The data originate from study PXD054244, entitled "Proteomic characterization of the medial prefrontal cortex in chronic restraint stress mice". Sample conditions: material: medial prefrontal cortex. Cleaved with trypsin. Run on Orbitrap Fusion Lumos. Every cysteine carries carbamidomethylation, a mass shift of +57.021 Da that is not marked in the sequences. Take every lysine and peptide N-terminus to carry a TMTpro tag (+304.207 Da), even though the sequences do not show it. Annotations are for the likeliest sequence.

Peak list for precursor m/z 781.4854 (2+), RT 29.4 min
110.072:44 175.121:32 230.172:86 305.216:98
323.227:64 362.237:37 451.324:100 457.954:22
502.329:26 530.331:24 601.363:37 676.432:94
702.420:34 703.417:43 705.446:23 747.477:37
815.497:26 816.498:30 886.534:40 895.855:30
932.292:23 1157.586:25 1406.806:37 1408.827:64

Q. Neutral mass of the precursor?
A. That works out to 1560.956 Da: (m/z − 1.00728) × 2.

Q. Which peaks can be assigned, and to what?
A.
- 305.216: cleaved tag
- 362.237: b1+
- 451.324: y1+
- 502.329: a3+
- 530.331: b3+
- 601.363: b4+
- 676.432: y3+
- 702.420: b5+
- 747.477: y4+
- 815.497: b6+
- 886.534: b7+

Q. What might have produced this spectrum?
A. GPAATLAPQK
Confidence: confident

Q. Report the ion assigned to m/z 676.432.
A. m/z 676.432 is labelled y3+, which refers to the last 3 residues (PQK), charge 1+.